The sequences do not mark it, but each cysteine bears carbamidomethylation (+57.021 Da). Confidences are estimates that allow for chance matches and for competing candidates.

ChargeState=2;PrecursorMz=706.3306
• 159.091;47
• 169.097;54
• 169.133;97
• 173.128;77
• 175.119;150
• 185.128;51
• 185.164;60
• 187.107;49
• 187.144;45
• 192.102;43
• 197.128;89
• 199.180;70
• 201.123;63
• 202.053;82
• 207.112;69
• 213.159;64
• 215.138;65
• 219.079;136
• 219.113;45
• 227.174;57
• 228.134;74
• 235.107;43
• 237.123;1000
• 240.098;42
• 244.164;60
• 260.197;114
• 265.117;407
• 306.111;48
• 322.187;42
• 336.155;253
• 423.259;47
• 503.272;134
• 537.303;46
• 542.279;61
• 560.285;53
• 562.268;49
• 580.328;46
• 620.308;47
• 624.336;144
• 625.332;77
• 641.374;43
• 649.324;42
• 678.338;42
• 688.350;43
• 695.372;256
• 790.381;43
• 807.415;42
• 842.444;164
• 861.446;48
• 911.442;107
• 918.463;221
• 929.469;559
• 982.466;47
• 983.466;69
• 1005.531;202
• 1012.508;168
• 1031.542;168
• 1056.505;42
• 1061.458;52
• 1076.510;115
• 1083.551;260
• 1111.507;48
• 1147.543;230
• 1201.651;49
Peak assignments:
ion	m/z
y2 +LK	260.197
y3 +Y	423.259
y4 +N	537.303
y5 +S	624.336
y6 +A	695.372
y7 +F	842.444
y8 +S	929.469
y9 +M(+15.99)	1076.510
y10 +A	1147.543
b2 +TY	265.117
b3 +A	336.155
y6-NH3	678.338
y9-CH4SO	1012.508
y10-CH4SO	1083.551
a2	237.123
int YA-CO	207.112
int AM(+15.99)	219.079
int FA	219.113
int YA	235.107
int AM(+15.99)S	306.111
Match: TYAM(+15.99)SFASNYLK
Certainty: 99%
Modified residues: oxidation on M4
Theoretical neutral mass: 1410.6490 Da
Precursor error: -1.6 ppm
Share of listed intensity explained: 57%
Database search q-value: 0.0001
Neutral mass: 1410.647 Da

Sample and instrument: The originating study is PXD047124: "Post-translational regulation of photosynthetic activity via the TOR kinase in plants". The sample was sourced from Nicotiana benthamiana. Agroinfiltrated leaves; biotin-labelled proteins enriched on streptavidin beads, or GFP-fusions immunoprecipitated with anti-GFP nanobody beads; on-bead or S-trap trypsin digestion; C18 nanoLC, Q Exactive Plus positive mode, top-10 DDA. Conditions of this sample: material: leaf; treatment: biotin labelling; time: 2 h; extract: streptavidin enrichment of biotinylated proteins. The sample was digested using trypsin. Frag. method: HCD.